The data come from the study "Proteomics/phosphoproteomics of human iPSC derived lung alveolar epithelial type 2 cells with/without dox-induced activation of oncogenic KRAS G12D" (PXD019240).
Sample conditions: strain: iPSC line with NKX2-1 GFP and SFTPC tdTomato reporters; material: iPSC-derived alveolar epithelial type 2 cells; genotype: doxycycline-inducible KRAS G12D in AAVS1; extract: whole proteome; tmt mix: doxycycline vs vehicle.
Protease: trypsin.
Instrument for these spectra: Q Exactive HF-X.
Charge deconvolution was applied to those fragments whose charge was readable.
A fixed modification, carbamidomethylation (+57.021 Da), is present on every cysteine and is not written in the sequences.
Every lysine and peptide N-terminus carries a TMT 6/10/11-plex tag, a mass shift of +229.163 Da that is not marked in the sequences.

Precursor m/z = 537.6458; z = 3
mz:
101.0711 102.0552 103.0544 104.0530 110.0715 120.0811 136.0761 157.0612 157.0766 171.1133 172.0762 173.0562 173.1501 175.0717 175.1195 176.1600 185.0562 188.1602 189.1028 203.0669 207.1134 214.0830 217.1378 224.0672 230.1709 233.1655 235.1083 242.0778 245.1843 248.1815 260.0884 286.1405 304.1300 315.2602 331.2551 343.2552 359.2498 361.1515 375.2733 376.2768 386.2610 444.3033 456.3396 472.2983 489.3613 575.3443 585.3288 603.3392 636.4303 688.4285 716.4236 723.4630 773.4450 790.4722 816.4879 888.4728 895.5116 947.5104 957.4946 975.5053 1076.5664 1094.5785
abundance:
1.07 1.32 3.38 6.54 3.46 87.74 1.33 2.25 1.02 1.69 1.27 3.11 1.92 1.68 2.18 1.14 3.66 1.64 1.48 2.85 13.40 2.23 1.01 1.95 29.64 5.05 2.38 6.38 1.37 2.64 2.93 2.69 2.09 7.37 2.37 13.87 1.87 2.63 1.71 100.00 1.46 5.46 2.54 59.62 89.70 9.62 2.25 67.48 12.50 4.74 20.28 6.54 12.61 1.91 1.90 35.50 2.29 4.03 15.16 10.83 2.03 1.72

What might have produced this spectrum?
LEMLGDSFLK - 99%

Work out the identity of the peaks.
102.0552 is immonium E, 104.0530 is immonium M, 120.0811 is immonium F, 171.1133 is internal LG, 173.0562 is internal GD, 175.0717 is internal DS-CO, 185.0562 is internal DS-H2O, 203.0669 is internal DS, 207.1134 is internal SF-CO, 230.1709 is intact tag, 235.1083 is internal SF, 242.0778 is internal GDS-H2O, 245.1843 is y2++, 260.0884 is internal GDS, 286.1405 is internal LGD, 315.2602 is a1, 343.2552 is b1, 359.2498 is y1-NH3, 376.2768 is y1, 444.3033 is a2, 472.2983 is b2, 489.3613 is y2, 575.3443 is a3, 585.3288 is b3-H2O, 603.3392 is b3, 636.4303 is y3, 688.4285 is a4, 716.4236 is b4, 723.4630 is y4, 773.4450 is b5, 888.4728 is b6, 895.5116 is y6, 947.5104 is a7, 957.4946 is b7-H2O, 975.5053 is b7

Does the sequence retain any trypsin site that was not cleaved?
Count: 0.

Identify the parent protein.
Endoribonuclease Dicer (DICER1, Q9UPY3), residues 1315 to 1324.

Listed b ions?
b1, b2, b3, b4, b5, b6 and b7.

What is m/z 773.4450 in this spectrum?
m/z 773.4450: b5, the first 5 residues (LEMLG), charge 1+.